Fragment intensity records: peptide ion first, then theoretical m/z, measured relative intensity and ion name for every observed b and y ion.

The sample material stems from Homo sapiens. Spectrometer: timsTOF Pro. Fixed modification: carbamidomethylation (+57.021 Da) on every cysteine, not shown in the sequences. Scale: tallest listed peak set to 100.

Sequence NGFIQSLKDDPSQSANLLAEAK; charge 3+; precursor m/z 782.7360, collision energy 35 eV
218.15/11 [y2]
319.14/100 [b3]
347.19/9 [y3]
418.23/33 [y4]
432.22/40 [b4]
522.79/29 [y10++]
531.31/33 [y5]
559.78/12 [b10++]
560.28/14 [b5]
566.30/15 [y11++]
608.30/16 [b11++]
614.83/32 [y12++]
644.40/38 [y6]
647.31/18 [b6]
651.82/21 [b12++]
672.34/13 [y13++]
715.85/11 [b13++]
729.86/8 [y14++]
758.44/33 [y7]
759.37/8 [b14++]
760.40/8 [b7]
793.90/24 [y15++]
794.88/2 [b15++]
829.48/41 [y8]
850.45/18 [y16++]
851.91/15 [b16++]
893.96/51 [y17++]
908.45/12 [b17++]
916.51/81 [y9]
957.99/57 [y18++]
964.99/8 [b18++]
1000.51/3 [b19++]
1003.52/18 [b9]
1014.53/91 [y19++]
1044.57/13 [y10]
1065.03/5 [b20++]
1088.07/21 [y20++]
1116.58/12 [y21++]
1118.55/23 [b10]
1131.60/13 [y11]
1215.60/8 [b11]
1228.65/8 [y12]
1302.63/3 [b12]
1343.68/5 [y13]
1458.71/1 [y14]

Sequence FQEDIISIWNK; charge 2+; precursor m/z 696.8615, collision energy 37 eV
261.16/37 [y2]
276.13/56 [b2]
447.24/100 [y3]
520.20/26 [b4]
560.32/14 [y4]
633.29/8 [b5]
647.35/54 [y5]
760.44/43 [y6]
873.52/18 [y7]
988.55/30 [y8]
1117.59/4 [y9]

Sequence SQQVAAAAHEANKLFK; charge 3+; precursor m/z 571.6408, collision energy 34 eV
294.18/6 [y2]
344.16/21 [b3]
443.22/66 [b4]
493.77/100 [y8++]
600.33/23 [y11++]
635.85/77 [y12++]
649.40/21 [y5]
685.38/51 [y13++]
720.44/31 [y6]
749.41/6 [y14++]
849.48/42 [y7]
864.43/45 [b9]
986.54/35 [y8]
1057.58/58 [y9]
1128.62/41 [y10]

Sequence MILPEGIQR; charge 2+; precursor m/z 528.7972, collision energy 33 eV
358.22/33 [b3]
473.28/26 [y4]
602.33/12 [y5]
699.38/100 [y6]
812.46/45 [y7]
925.55/20 [y8]

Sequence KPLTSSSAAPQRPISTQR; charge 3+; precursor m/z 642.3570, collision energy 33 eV
226.15/49 [b2]
541.81/50 [y9++]
577.33/100 [y10++]
699.88/64 [y13++]
701.38/32 [b7]
743.39/68 [y14++]
793.92/68 [y15++]
850.46/53 [y16++]
898.98/65 [y17++]

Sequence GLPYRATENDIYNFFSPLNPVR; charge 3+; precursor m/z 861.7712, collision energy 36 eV
274.19/82 [y2]
371.24/55 [y3]
485.28/67 [y4]
587.33/94 [b5]
615.81/82 [b11++]
658.37/80 [b6]
677.35/74 [y11++]
695.42/82 [y6]
697.34/100 [b12++]
754.36/99 [b13++]
782.45/52 [y7]
827.90/94 [b14++]
888.46/48 [b8]
929.52/79 [y8]
944.95/80 [b16++]
1076.59/57 [y9]
1117.53/33 [b10]
1207.10/57 [y20++]
1230.61/51 [b11]
1466.78/42 [y12]